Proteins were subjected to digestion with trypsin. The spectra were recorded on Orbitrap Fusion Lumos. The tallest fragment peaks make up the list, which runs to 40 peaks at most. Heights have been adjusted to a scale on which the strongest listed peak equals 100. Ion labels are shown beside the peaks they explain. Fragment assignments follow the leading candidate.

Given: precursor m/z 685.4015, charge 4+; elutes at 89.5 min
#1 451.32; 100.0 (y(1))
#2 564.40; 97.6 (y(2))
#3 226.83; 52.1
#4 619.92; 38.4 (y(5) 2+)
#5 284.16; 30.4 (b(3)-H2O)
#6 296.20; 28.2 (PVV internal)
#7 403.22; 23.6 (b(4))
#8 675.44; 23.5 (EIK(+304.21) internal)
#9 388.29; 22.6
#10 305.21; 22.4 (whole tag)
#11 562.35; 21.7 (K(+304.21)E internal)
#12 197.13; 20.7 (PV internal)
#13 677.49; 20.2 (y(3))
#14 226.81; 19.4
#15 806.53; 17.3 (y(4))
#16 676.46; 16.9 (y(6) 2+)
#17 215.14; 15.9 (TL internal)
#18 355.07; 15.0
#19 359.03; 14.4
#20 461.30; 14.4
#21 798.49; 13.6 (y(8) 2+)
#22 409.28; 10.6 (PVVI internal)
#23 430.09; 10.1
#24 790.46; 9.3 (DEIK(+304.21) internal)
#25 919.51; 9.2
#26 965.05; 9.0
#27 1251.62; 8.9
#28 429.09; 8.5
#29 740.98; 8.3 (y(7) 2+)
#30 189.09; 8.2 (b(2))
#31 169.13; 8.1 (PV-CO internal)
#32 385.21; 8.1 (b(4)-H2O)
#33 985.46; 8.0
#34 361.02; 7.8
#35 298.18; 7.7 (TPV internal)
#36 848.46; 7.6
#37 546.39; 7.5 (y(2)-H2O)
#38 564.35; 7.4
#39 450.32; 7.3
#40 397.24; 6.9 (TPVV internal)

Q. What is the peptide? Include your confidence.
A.
1. STLTPVVISNMDEIK(+304.21)ELIK(+304.21) (0.99)

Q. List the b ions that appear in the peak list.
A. b2 and b4.

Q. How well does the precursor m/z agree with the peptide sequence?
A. Using the theoretical m/z of 685.4022, one obtains an error of -1.0 ppm.

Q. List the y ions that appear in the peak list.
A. y1, y2, y3, y4, y5, y6, y7 and y8.